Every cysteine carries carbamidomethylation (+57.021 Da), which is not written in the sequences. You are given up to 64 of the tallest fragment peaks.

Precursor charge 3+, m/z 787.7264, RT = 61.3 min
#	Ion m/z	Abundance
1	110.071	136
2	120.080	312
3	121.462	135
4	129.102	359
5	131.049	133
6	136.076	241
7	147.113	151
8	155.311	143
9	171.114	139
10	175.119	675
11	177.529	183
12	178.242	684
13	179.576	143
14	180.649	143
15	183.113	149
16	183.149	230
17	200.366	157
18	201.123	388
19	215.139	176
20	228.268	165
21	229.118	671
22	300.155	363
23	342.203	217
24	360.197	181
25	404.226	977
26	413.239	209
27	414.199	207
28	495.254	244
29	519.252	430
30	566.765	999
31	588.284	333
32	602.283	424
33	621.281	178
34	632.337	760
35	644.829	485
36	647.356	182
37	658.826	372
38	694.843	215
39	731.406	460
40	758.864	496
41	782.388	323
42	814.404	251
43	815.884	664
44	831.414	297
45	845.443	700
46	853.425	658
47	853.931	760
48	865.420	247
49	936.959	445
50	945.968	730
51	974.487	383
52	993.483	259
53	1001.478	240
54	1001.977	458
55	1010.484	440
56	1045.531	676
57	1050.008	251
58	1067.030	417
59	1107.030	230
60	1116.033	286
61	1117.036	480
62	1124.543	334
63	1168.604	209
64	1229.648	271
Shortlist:
- IDLEGQPIIDAIAENVIDTQR with a potassium ion in place of a proton (+37.956 Da) (unlocalised) [90%]
Peak identities: 175.12 [y_1] | 201.12 [a_2] | 229.12 [b_2] | 300.16 [LEG internal] | 342.20 [b_3] | 404.23 [y_3] | 414.20 [AENV internal] | 519.25 [y_4] | 632.34 [y_5] | 731.41 [y_6] | 845.44 [y_7] | 853.43 [y_15(2+)] | 853.93 [y_15(2+) isotope] | 936.96 [y_17-18(2+)] | 945.97 [y_17(2+)] | 974.49 [y_8] | 1001.48 [y_18-18(2+)] | 1001.98 [y_18-17(2+)] | 1010.48 [y_18(2+)] | 1045.53 [y_9] | 1067.03 [y_19(2+)] | 1116.03 [y_20-17(2+)] | 1124.54 [y_20(2+)] | 1229.65 [y_11]

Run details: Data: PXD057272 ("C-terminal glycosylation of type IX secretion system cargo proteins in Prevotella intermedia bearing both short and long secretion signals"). Organism: Prevotella intermedia ATCC 25611 = DSM 20706. Conditions of this sample: strain: ATCC 25611; medium: brain-heart infusion and tryptic soy broth with hemin, vitamin K and cysteine; time: 24 h growth. The proteins underwent trypsin digestion. The peptides were measured on Orbitrap Fusion Lumos.